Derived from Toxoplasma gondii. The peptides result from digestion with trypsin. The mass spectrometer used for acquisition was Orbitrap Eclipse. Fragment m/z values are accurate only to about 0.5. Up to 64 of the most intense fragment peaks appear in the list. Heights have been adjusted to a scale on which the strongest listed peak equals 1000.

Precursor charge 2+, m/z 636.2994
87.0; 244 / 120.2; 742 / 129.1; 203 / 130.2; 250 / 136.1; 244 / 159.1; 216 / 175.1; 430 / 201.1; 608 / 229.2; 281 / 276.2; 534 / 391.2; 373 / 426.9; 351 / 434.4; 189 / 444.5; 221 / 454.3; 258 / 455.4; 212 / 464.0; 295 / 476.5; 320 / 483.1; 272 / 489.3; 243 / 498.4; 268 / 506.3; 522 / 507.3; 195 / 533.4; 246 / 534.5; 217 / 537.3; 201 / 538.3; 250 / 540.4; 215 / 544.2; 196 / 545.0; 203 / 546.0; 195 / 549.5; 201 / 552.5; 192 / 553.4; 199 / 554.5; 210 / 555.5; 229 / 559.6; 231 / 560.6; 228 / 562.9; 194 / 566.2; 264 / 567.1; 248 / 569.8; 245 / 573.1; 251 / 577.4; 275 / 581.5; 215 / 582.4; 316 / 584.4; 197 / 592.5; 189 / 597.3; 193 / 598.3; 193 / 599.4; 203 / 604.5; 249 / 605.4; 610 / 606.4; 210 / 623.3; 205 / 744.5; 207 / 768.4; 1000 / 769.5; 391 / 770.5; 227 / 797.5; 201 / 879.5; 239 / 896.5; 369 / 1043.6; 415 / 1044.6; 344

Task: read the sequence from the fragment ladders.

With m/z 636.2994 and charge 2+, the precursor has a neutral mass of 1270.584 Da.

y series | from C-terminus | start H2O + H+ (19.018):
y1 175.1: +156.1 = R
y3 391.2: +216.1 = a mass that would fit D + T, or E + S
y4 506.3: +115.1 = D
y5 605.4: +99.1 = V
y6 768.4: +163.0 = Y
y7 896.5: +128.1 = K/Q
y8 1043.6: +147.1 = F
The whole peptide (MH+) lies 228.0 above the last y ion, matching a mass that would fit D + L/I, or E + V, or M + P, or N + N

What the steps support is <228.0>F(K/Q)YVD<216.1>R; they leave the rest open.

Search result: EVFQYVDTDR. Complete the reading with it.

228.0 Da is EV, whose residues add up to 228.111.
216.1 Da is TD, whose residues add up to 216.075.
The whole peptide comes to 1270.583 Da, against 1270.584 measured.

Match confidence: 0.99
Matched peaks: y1 175.1, y3 391.2, y4 506.3, y5 605.4, y6 768.4, y7 896.5, y8 1043.6, b2 229.2, y7-NH3 879.5, a2 201.1, Imm-F 120.2, Imm-Y 136.1, y4+i 507.3, y5+i 606.4, y6+i 769.5, y8+i 1044.6